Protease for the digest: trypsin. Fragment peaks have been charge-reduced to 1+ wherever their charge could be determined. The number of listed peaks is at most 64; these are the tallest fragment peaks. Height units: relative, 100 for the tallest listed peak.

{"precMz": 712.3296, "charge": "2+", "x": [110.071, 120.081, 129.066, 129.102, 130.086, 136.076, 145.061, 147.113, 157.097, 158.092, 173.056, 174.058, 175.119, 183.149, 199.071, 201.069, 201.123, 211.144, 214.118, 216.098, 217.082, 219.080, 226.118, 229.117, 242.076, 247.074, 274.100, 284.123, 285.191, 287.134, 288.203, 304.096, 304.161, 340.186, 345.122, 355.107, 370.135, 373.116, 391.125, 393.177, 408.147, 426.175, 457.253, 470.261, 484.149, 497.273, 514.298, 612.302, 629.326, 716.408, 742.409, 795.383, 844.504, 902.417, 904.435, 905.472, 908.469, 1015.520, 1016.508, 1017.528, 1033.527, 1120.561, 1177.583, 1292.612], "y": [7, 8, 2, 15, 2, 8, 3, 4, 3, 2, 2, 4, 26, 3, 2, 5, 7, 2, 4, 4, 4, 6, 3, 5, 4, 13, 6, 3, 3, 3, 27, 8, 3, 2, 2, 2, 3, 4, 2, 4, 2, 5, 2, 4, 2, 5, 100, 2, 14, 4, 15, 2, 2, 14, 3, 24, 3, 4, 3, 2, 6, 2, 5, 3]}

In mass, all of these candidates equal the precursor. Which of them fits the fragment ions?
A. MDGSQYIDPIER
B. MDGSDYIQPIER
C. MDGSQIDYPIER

Candidate A.

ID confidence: 0.99
Marked peaks: {"immonium Y": 136.076, "internal-GS": 145.061, "y1-NH3+": 158.092, "internal-DG": 173.056, "y1+": 175.119, "internal-PI-CO": 183.149, "internal-ID-CO": 201.123, "internal-PI": 211.144, "internal-SQ": 216.098, "a2+": 219.080, "internal-ID": 229.117, "b2+": 247.074, "y2-NH3+": 287.134, "b3+": 304.096, "y2+": 304.161, "internal-PIE": 340.186, "b4-H2O+": 373.116, "b4+": 391.125, "y4-NH3+": 497.273, "y4+": 514.298, "y5-NH3+": 612.302, "y5+": 629.326, "y6+": 742.409, "y7+": 905.472, "y8-H2O+": 1015.520, "y8-NH3+": 1016.508, "y8+": 1033.527, "y9+": 1120.561, "y10+": 1177.583, "y11+": 1292.612}